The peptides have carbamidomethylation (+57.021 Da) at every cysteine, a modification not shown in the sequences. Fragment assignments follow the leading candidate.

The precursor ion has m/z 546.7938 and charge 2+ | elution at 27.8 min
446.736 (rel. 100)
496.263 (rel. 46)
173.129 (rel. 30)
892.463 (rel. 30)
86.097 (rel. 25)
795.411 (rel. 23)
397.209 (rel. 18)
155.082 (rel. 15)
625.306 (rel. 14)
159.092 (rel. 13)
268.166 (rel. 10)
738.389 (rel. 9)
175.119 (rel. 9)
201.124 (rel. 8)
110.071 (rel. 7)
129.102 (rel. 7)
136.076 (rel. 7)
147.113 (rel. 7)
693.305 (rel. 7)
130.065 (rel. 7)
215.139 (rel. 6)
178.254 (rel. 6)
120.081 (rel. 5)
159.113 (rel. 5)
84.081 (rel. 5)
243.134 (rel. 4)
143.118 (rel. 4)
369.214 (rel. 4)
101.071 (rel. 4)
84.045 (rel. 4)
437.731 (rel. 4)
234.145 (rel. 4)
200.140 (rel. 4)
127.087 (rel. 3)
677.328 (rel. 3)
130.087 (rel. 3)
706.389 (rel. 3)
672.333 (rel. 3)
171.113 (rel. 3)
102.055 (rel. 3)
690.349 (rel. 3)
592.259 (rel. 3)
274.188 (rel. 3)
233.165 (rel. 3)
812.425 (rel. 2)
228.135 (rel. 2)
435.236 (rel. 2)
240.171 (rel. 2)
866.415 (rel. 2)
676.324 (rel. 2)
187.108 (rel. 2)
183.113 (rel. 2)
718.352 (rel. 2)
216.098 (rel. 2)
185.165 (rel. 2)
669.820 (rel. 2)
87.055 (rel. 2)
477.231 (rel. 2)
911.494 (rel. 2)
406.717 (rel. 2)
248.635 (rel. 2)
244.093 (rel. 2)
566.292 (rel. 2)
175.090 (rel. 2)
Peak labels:
| m/z | ion |
|---|---|
| 175.119 | y1 |
| 496.263 | y4 |
| 625.306 | y5 |
| 738.389 | y6 |
| 795.411 | y7 |
| 892.463 | y8 |
| 446.736 | y8++ |
| 201.124 | b2 |
| 437.731 | y8-H2O++ |
| 183.113 | b2-H2O |
| 173.129 | a2 |
| 127.087 | internal PG-CO |
| 143.118 | internal GL-CO |
| 155.082 | internal PG |
| 171.113 | internal GL |
| 215.139 | internal LE-CO |
| 243.134 | internal LE |
| 268.166 | internal LPG |
| 397.209 | internal PGLE |
| 84.045 | immonium E-H2O |
| 86.097 | immonium L/I |
| 102.055 | immonium E |
| 110.071 | immonium H |
Peptide: SLPGLEPSHR
Probability: 99%
Monoisotopic mass: 1091.5724 Da
Error: +0.6 ppm
Intensity explained: 73%
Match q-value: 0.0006
Protein: Acyl-CoA dehydrogenase family member 10 (ACAD10, Q6JQN1)
Position in protein: 375-384
Taxon: Homo sapiens
Order not shown by the fragments: S1-L2, P7-H9

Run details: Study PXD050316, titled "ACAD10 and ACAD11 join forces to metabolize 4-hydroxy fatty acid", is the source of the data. In terms of species, the sample is from Homo sapiens. Sample details: material: cell lysate affinity pull-down; extract: anti-HA pull-down. The peptides come from proteins digested with trypsin. Instrument = Orbitrap Fusion Lumos; fragmentation = HCD.